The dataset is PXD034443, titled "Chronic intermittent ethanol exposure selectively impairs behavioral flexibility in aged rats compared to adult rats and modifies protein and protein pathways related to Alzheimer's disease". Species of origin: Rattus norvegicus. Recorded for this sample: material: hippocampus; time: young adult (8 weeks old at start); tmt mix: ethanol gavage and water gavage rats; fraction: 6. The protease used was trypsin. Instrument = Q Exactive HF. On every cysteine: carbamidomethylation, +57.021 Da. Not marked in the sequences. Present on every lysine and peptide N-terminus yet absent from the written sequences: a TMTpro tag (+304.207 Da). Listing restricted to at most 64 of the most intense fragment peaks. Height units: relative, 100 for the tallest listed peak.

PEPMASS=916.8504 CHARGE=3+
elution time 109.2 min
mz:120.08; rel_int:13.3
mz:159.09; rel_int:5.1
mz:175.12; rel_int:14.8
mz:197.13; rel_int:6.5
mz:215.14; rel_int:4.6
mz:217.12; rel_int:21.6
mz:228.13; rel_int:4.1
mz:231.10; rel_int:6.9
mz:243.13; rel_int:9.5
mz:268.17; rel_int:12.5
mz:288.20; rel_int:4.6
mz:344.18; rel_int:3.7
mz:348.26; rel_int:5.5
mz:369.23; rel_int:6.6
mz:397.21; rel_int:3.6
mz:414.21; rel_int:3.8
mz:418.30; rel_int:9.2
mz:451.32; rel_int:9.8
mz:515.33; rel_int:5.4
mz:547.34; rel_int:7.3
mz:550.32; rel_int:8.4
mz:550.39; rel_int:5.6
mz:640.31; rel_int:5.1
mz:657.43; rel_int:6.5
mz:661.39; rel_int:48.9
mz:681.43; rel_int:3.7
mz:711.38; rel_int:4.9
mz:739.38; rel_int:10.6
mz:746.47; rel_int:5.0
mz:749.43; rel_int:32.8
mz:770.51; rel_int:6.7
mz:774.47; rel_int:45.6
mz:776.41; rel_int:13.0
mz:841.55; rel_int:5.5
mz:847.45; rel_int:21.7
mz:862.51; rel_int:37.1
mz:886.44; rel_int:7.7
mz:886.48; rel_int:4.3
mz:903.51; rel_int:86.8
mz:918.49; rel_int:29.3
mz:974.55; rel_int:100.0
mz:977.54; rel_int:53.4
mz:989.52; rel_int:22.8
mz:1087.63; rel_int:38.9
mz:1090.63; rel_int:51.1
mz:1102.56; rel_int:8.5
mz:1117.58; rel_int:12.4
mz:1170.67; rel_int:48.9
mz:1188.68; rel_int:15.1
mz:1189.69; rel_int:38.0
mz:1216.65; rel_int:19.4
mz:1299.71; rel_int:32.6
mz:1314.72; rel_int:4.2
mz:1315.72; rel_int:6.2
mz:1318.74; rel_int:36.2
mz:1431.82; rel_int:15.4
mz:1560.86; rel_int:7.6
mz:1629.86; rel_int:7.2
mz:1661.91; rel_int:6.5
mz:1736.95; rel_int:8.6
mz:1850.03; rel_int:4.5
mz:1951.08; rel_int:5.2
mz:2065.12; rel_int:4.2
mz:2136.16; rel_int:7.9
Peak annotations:
974.55 b_6
903.51 b_5
977.54 y_8
1090.63 y_9
1170.67 b_8-H2O
661.39 b_3
774.47 b_4
1087.63 b_7
1189.69 y_10
862.51 y_7
1318.74 y_11
749.43 y_6
1299.71 b_9-H2O
1431.82 y_12
1188.68 b_8
175.12 y_1
120.08 Imm-F
243.13 int. LE
418.30 b_1
1560.86 y_13
547.34 b_2
231.10 int. TE
197.13 int. LT-H2O
1661.91 y_14
515.33 y_4
746.47 a_4
288.20 y_2
215.14 int. LT
886.48 b_5-NH3
228.13 int. NL
344.18 int. LTE
Sequence: IENLEALTELEVLDISFNLLR
Certainty: almost certain, 99%
Error: +0.4 ppm; Residues whose order the peaks leave open: S16-F17, N18-L19